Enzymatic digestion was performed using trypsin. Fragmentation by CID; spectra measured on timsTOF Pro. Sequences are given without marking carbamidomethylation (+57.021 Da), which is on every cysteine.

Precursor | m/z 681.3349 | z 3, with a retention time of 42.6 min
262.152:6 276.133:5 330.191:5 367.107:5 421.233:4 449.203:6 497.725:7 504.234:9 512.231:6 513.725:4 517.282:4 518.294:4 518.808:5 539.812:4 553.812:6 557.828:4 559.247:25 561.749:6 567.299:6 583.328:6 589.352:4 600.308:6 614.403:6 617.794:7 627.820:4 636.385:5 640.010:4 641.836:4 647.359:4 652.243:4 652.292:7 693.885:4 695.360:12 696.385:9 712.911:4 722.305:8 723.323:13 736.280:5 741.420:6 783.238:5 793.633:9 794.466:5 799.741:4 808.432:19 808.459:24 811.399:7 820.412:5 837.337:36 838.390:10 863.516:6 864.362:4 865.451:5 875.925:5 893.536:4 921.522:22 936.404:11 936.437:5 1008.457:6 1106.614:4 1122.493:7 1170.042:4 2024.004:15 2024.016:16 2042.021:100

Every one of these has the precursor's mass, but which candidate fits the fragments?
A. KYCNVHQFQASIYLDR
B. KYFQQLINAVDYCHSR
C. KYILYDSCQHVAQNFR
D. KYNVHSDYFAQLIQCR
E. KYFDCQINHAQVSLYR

B

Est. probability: 99%
Peak annotations:
- 262.152: y2 +SR
- 559.247: y4 +CH
- 722.305: y5 +Y
- 837.337: y6 +D
- 936.404: y7 +V
- 504.234: y8++ +A
- 617.794: y10++ +IN
- 875.925: y14++
- 567.299: b4
- 695.360: b5 +Q
- 808.432: b6 +L
- 921.522: b7 +I
- 518.294: b8++ +N
- 1106.614: b9 +A
- 553.812: b9++
- 421.233: b3-H2O
- 893.536: a7
- 2042.021: parent
- 517.282: int. FQQL